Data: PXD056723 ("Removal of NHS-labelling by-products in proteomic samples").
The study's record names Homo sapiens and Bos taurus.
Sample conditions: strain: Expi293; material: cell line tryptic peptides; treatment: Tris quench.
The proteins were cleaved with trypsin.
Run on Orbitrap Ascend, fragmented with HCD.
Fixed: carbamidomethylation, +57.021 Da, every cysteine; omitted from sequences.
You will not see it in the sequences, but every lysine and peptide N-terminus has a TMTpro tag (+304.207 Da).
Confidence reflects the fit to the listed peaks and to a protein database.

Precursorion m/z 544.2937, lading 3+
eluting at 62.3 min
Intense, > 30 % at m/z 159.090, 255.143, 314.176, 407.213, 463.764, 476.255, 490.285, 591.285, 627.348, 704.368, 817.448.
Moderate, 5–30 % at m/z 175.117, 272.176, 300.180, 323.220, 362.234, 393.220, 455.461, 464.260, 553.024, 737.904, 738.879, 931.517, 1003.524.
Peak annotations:
159.09  Imm-W
175.12  y1+
255.14  y2-NH3+
272.18  y2+
314.18  b3++
362.23  b1+
407.21  b4++
463.76  b5++
476.26  y4+
490.29  b2+
591.29  y5+
627.35  b3+
704.37  y6+
817.45  y7+
1003.52  y8+
Top hit: GQHWLLDGFPR as its M+1 isotope
Confidence: 90%
Calculated mass: 1628.8748 Da
Intensity explained: 82%
Bond coverage: 9 of 10